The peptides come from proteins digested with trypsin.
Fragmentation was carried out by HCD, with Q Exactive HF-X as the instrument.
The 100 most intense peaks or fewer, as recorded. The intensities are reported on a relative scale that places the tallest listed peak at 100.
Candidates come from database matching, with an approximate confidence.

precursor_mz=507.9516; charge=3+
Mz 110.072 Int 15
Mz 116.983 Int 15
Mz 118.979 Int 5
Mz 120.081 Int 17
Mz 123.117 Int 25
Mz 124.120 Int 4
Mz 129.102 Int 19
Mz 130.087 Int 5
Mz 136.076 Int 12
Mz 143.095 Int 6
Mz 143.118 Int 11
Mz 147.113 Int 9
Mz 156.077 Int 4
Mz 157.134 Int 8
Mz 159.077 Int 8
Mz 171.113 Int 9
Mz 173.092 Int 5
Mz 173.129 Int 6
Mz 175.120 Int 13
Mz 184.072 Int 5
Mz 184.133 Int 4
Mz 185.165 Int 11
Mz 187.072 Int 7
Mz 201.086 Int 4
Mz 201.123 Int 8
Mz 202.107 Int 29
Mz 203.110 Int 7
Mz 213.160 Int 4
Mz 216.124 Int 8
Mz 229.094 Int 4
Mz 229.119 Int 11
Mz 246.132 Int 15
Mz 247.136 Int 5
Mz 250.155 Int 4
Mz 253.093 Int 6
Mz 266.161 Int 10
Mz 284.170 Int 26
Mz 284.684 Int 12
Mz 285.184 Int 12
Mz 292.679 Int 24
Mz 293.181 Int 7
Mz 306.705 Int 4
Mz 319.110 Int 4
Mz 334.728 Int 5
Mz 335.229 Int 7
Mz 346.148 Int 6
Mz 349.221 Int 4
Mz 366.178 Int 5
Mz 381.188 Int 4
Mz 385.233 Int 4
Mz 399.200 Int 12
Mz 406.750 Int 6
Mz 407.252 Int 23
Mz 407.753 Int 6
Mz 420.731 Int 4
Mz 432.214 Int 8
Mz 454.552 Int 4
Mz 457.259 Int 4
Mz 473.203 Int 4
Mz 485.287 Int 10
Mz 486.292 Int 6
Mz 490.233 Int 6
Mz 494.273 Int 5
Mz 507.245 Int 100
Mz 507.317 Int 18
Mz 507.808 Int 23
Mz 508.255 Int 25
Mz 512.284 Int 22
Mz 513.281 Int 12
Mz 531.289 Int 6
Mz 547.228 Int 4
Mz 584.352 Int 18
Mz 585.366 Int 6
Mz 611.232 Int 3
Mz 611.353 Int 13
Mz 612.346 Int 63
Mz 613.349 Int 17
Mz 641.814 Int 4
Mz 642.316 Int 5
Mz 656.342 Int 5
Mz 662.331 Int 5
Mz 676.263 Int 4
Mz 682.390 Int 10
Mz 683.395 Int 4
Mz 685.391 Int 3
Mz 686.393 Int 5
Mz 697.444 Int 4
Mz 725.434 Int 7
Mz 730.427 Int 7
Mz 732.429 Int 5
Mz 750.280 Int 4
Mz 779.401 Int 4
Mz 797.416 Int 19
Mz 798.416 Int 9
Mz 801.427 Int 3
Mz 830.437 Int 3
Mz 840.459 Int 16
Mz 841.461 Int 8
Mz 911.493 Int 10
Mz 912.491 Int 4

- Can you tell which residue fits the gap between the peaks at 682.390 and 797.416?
  It works out to 115.026, which fits aspartate (D) (residue mass 115.027).

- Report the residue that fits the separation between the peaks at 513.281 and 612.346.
  The step is 99.065; valine (V) has residue mass 99.068 and matches it.

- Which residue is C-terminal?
  Lysine (K).

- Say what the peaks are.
  147.113,y1
284.170,y2
399.200,y3
512.284,y4
611.353,y5
682.390,y6
797.416,y7
513.281,b5
612.346,b6
725.434,b7
840.459,b8
420.731,b8++
911.493,b9
129.102,y1-H2O
130.087,y1-NH3
266.161,y2-H2O
381.188,y3-H2O
494.273,y4-H2O
779.401,y7-H2O
157.134,a2
485.287,a5
584.352,a6
366.178,int(IDH)
110.072,imm(H)
486.292,a5 M+1
613.349,b6 M+1
683.395,y6 M+1
798.416,y7 M+1
841.461,b8 M+1
912.491,b9 M+1

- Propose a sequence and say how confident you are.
  AIRDGVIDAVIDHK 0.99

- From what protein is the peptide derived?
  PCI domain-containing protein (Esi_0047_0017, D7G271), residues 386 to 399.

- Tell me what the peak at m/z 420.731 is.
  The signal at m/z 420.731 is annotated b8++: the first 8 residues (AIRDGVID), charge 2+.

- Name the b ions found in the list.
  b5, b6, b7, b8 and b9.